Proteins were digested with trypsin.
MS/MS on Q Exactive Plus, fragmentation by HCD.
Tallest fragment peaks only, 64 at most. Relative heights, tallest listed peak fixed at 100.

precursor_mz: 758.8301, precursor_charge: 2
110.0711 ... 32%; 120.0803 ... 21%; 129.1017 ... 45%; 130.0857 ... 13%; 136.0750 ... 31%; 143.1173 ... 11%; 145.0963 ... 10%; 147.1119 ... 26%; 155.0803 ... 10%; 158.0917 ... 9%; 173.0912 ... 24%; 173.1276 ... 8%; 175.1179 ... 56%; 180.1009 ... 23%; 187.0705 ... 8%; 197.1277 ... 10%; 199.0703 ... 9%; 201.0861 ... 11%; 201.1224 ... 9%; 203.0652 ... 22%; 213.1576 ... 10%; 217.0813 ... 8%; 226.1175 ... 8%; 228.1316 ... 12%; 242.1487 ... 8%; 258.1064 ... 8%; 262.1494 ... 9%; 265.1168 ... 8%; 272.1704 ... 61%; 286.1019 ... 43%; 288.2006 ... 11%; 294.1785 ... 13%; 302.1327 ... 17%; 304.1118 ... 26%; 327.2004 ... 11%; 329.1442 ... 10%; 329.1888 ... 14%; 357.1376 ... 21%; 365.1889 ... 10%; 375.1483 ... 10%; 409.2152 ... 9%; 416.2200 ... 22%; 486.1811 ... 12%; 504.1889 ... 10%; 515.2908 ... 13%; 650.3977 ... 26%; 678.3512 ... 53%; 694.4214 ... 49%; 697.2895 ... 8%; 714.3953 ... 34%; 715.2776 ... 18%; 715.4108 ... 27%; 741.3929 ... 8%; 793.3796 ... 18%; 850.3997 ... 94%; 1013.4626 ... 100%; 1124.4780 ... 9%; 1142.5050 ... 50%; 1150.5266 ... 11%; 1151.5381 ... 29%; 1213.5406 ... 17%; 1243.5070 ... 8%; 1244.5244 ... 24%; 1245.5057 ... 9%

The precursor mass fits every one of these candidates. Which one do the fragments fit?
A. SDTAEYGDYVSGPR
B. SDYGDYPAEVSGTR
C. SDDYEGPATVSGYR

Selected: A, SDTAEYGDYVSGPR. Ion types: b and y; matched: 15 for A, 3 for B and 2 for C.

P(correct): 0.99
Assigned peaks:
ion	m/z
y9	1013.4626
y8	850.3997
y2	272.1704
y1	175.1179
y6	678.3512
y10	1142.5050
b3-H2O	286.1019
imm(Y)	136.0750
b3	304.1118
int TA	173.0912
y4	416.2200
b2	203.0652
b4-H2O	357.1376
y7	793.3796
int TAE	302.1327
y11	1213.5406
y3	329.1888
y5	515.2908
b5-H2O	486.1811
int AE	201.0861
b4	375.1483
int GP	155.0803
b5	504.1889
int TA-CO	145.0963
y1-NH3	158.0917
int DT-H2O	199.0703
int DT	217.0813